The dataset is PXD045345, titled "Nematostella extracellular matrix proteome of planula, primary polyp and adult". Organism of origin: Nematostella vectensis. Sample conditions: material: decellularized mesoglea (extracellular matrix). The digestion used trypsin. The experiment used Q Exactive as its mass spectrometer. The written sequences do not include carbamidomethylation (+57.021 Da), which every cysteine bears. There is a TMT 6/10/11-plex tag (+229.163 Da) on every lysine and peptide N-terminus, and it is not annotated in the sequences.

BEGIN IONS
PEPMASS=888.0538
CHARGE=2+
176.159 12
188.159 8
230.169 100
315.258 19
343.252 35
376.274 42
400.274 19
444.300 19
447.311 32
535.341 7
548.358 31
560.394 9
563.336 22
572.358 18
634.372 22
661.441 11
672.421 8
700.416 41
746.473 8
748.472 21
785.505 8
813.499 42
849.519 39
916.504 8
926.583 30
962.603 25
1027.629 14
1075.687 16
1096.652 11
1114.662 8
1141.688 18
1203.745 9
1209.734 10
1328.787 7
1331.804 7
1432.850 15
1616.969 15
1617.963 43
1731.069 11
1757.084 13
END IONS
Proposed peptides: {"LTQQLITSITAK": "99%"}
Monoisotopic mass: 1774.0970 Da
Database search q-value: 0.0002
Protein match: calcium/calmodulin-dependent protein kinase (NEMVEDRAFT_v1g157808, A7RF52)
Residues: 355-366
Precursor neutral mass: 1774.093 Da
Annotation:
- y1, 376.274
- y2, 447.311
- y3, 548.358
- y4, 661.441
- y5, 748.472
- y6, 849.519
- y7, 962.603
- y8, 1075.687
- y9, 1203.745
- y10, 1331.804
- y11, 1432.850
- b1, 343.252
- b2, 444.300
- b3, 572.358
- b4, 700.416
- b5, 813.499
- b6, 926.583
- b7, 1027.629
- b8, 1114.662
- b10, 1328.787
- b8-H2O, 1096.652
- b9-H2O, 1209.734
- a1, 315.258
- a4, 672.421
- a5, 785.505
- whole tag, 230.169